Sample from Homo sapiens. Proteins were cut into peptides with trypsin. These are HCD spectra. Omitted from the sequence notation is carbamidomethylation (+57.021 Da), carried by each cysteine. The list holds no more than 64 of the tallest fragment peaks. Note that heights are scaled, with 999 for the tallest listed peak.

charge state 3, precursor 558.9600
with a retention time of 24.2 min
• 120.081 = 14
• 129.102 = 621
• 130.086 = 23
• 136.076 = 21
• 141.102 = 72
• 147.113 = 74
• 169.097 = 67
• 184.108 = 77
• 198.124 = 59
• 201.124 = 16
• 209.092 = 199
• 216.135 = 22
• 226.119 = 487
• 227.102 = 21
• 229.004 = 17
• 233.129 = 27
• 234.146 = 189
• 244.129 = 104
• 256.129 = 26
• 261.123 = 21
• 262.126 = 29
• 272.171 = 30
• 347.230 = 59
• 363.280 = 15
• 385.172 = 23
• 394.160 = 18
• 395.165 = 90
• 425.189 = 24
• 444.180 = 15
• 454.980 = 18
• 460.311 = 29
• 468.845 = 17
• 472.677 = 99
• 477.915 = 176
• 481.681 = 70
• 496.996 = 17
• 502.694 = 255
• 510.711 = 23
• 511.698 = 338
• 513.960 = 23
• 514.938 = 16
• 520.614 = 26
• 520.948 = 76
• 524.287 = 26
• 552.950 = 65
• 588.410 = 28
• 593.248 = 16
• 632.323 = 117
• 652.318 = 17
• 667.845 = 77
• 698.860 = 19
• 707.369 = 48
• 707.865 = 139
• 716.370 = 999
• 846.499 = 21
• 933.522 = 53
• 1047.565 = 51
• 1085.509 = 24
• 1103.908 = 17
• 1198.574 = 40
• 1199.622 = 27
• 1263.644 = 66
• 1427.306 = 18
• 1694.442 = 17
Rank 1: DKPASENSEEKLISK 0.90
Molecular formula: C70H119N19O28; Theoretical neutral mass: 1673.8472 Da; Mass error: +6.5 ppm; Backbone bonds with an ion: 12 of 14; Protein match: AT-rich interactive domain-containing protein 1A (ARID1A, O14497); Protein positions: 1794-1808; Organism: Homo sapiens; Observed mass: 1673.858 Da
Annotation:
| m/z | ion |
|---|---|
| 129.102 | y1-H2O+ |
| 130.086 | y1-NH3+ |
| 141.102 | internal-PA-CO |
| 147.113 | y1+ |
| 169.097 | internal-PA |
| 201.124 | internal-IS |
| 216.135 | a2+ |
| 226.119 | b2-H2O+ |
| 227.102 | b2-NH3+ |
| 234.146 | y2+ |
| 244.129 | b2+ |
| 256.129 | internal-PAS |
| 347.230 | y3+ |
| 385.172 | internal-PASE |
| 460.311 | y4+ |
| 477.915 | y13+++ |
| 520.614 | y14+++ |
| 524.287 | y9++ |
| 552.950 | parent-H2O+++ |
| 588.410 | y5+ |
| 632.323 | y11++ |
| 667.845 | y12++ |
| 707.369 | y13-H2O++ |
| 707.865 | y13-NH3++ |
| 716.370 | y13++ |
| 846.499 | y7+ |
| 933.522 | y8+ |
| 1047.565 | y9+ |
| 1263.644 | y11+ |